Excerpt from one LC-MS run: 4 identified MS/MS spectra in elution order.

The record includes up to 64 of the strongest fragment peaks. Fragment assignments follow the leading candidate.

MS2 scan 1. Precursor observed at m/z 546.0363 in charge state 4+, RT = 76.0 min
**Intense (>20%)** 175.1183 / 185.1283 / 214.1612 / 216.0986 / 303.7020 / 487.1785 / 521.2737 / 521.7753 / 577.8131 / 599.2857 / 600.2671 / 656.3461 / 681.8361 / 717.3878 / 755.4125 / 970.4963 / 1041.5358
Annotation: {"175.12": "y1", "656.35": "y5", "755.41": "y6", "970.50": "y8", "1041.54": "y9", "521.27": "y9^2", "577.81": "y10^2", "487.18": "b4", "600.27": "b5", "216.10": "a2", "185.13": "internal-IA", "521.78": "y9^2 isotope"}
Proposed sequence: NEDQLLSNIIASQVESHKR
Conf.: fairly high, 90%
Other possibilities: n/a
Theoretical neutral mass: 2180.1186 Da
Bond coverage: 8 of 18
Order not fixed by the main ion series: N1-Q4, L6-I9, S12-Q13, E15-K18

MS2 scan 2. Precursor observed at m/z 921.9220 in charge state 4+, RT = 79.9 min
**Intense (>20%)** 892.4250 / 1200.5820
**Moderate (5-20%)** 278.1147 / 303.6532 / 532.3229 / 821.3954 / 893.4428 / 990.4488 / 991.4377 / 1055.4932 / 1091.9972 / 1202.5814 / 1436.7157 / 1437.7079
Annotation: {"990.45": "y9", "1200.58": "y11", "1436.72": "y13", "1092.00": "y20^2", "532.32": "b5", "821.40": "b7", "892.43": "b8", "1055.49": "b9", "278.11": "internal-YN", "1437.71": "y13 isotope"}
Proposed sequence: LHPLAC(+57.02)EAYNADFDGDQM(+15.99)AIHVPLSEEAQAEAR
Conf.: fairly high, 90%
Other possibilities: n/a
Theoretical neutral mass: 3683.6621 Da
Bond coverage: 8 of 32
Order not fixed by the main ion series: L1-A5, C6-E7, N10-F13, D14-I20, H21-V22, P23-L24, S25-R33

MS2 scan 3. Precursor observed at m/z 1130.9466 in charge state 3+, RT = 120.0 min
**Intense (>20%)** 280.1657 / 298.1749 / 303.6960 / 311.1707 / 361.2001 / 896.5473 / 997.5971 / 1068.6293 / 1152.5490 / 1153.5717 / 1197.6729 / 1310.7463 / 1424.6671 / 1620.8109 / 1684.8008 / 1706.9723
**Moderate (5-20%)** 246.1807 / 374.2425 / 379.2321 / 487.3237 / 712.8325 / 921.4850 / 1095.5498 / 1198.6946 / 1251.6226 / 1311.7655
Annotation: {"246.18": "y2", "374.24": "y3", "487.32": "y4", "896.55": "y8", "997.60": "y9", "1068.63": "y10", "1197.67": "y11", "1310.75": "y12", "1706.97": "y16", "921.49": "b8", "1424.67": "b13", "712.83": "b13^2", "1684.80": "b15", "1620.81": "b15-CH4SO", "1153.57": "b21-NH3^2", "280.17": "internal-PVT-H2O", "298.17": "internal-PVT", "311.17": "internal-PNV"}
Proposed sequence: KVGM(+15.99)TQIFTESGEFIPVTVIEATPNVVLQVK
Conf.: fairly high, 90%
Other possibilities: n/a
Theoretical neutral mass: 3389.8156 Da
Bond coverage: 11 of 30
Order not fixed by the main ion series: K1-F8, T9-E13, F14-I15, P16-V19, P24-V27, V30-K31

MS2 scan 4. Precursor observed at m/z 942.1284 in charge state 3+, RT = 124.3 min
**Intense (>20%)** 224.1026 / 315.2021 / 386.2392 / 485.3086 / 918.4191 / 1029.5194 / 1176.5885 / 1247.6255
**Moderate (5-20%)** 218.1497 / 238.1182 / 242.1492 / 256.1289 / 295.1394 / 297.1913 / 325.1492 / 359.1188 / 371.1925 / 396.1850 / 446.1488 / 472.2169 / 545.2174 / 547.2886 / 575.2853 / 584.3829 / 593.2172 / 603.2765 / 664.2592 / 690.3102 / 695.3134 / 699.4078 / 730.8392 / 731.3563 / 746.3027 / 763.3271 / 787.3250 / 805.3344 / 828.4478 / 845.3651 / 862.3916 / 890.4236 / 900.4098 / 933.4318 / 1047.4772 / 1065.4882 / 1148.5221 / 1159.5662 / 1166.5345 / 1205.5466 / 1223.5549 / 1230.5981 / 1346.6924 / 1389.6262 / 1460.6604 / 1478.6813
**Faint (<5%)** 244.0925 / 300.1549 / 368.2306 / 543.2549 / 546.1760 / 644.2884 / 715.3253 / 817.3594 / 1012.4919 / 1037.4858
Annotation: {"218.15": "y2", "315.20": "y3", "386.24": "y4", "485.31": "y5", "699.41": "y7", "828.45": "y8", "1029.52": "y10", "1176.59": "y11", "1247.63": "y12", "1346.69": "y13", "242.15": "b3", "371.19": "b4", "575.29": "b6", "690.31": "b7", "805.33": "b8", "918.42": "b9", "1065.49": "b10", "1166.53": "b11", "1223.55": "b12", "1478.68": "b15", "297.19": "y3-H2O", "368.23": "y4-H2O", "1012.49": "y10-NH3", "1159.57": "y11-NH3", "1230.60": "y12-NH3", "787.33": "b8-H2O", "900.41": "b9-H2O", "1047.48": "b10-H2O", "1148.52": "b11-H2O", "1205.55": "b12-H2O", "1389.63": "b14-H2O", "1460.66": "b15-H2O", "547.29": "a6", "890.42": "a9", "1037.49": "a10", "238.12": "internal-TGP-H2O", "244.09": "internal-NE", "256.13": "internal-TGP", "300.15": "internal-GLE", "359.12": "internal-NED", "446.15": "internal-SNED"}
Proposed sequence: AGLEGFDDIFTGPSAVAFSNEDVVAPAK
Conf.: high, 99%
Other possibilities: n/a
Theoretical neutral mass: 2823.3603 Da
Bond coverage: 19 of 27
Order not fixed by the main ion series: A1-L3, G5-F6, P13-A15, S19-N20, D22-V23, A27-K28

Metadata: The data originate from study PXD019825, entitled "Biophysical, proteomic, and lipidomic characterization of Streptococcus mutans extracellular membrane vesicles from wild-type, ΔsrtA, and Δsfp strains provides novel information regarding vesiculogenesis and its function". Organism: Streptococcus mutans serotype C. The digesting enzyme was trypsin. Which instrument? Q Exactive HF.